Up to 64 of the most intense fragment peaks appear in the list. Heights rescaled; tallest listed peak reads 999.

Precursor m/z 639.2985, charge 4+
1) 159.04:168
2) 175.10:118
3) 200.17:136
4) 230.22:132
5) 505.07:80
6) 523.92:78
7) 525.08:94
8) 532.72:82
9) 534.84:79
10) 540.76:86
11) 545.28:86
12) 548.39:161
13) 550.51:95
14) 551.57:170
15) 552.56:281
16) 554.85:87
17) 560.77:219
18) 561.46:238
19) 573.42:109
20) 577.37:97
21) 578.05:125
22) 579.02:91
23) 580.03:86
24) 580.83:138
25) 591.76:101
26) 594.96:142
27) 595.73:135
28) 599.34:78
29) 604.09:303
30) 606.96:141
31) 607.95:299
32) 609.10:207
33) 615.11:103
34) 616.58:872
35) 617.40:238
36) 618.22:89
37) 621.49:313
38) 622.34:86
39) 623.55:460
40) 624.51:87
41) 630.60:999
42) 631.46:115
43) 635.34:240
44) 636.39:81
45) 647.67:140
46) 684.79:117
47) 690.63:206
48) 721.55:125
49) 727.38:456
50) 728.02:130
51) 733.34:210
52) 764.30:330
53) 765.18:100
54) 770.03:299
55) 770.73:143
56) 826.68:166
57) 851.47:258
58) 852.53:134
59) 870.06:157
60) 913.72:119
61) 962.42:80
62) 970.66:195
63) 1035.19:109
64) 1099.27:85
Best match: SAAQQENSSPSRGSSTKSESGGTSAR
Posterior probability: 0.99
Mods: none
Monoisotopic mass: 2553.1651 Da
Backbone bonds with an ion: 13 of 25
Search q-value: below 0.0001
Neutral mass: 2553.165 Da
Order taken from the database: S1-A2, P10-K17, G21-A25
Peak annotations:
1) 159.04:168 [b2]
2) 175.10:118 [y1]
3) 200.17:136 [n/a]
4) 230.22:132 [b3]
5) 505.07:80 [n/a]
6) 523.92:78 [n/a]
7) 525.08:94 [n/a]
8) 532.72:82 [n/a]
9) 534.84:79 [n/a]
10) 540.76:86 [n/a]
11) 545.28:86 [n/a]
12) 548.39:161 [y6]
13) 550.51:95 [n/a]
14) 551.57:170 [y17+++]
15) 552.56:281 [n/a]
16) 554.85:87 [n/a]
17) 560.77:219 [n/a]
18) 561.46:238 [n/a]
19) 573.42:109 [n/a]
20) 577.37:97 [n/a]
21) 578.05:125 [n/a]
22) 579.02:91 [n/a]
23) 580.03:86 [n/a]
24) 580.83:138 [n/a]
25) 591.76:101 [n/a]
26) 594.96:142 [n/a]
27) 595.73:135 [n/a]
28) 599.34:78 [n/a]
29) 604.09:303 [n/a]
30) 606.96:141 [n/a]
31) 607.95:299 [n/a]
32) 609.10:207 [n/a]
33) 615.11:103 [b6]
34) 616.58:872 [n/a]
35) 617.40:238 [n/a]
36) 618.22:89 [n/a]
37) 621.49:313 [n/a]
38) 622.34:86 [n/a]
39) 623.55:460 [n/a]
40) 624.51:87 [n/a]
41) 630.60:999 [n/a]
42) 631.46:115 [n/a]
43) 635.34:240 [y7]
44) 636.39:81 [y7 iso1]
45) 647.67:140 [n/a]
46) 684.79:117 [n/a]
47) 690.63:206 [y21+++]
48) 721.55:125 [n/a]
49) 727.38:456 [n/a]
50) 728.02:130 [n/a]
51) 733.34:210 [y22+++]
52) 764.30:330 [y8]
53) 765.18:100 [y8 iso1]
54) 770.03:299 [n/a]
55) 770.73:143 [n/a]
56) 826.68:166 [y17++]
57) 851.47:258 [y9]
58) 852.53:134 [n/a]
59) 870.06:157 [y18++]
60) 913.72:119 [y19++]
61) 962.42:80 [n/a]
62) 970.66:195 [y20++]
63) 1035.19:109 [y21++]
64) 1099.27:85 [y22++]

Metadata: Source organism: Mus musculus. The study asks how the C-terminal domain of the transcriptional coactivator PGC-1α binds RNA and assembles protein complexes in muscle cells. Recombinant His-tagged PGC-1α CTD was used to pull down interacting proteins from C2C12 myotube nuclear extracts, with or without RNase treatment, against no-bait controls; TMT proteomics was also performed. Proteolytic enzyme: trypsin. The fragment scans are low resolution (about ±0.5 m/z).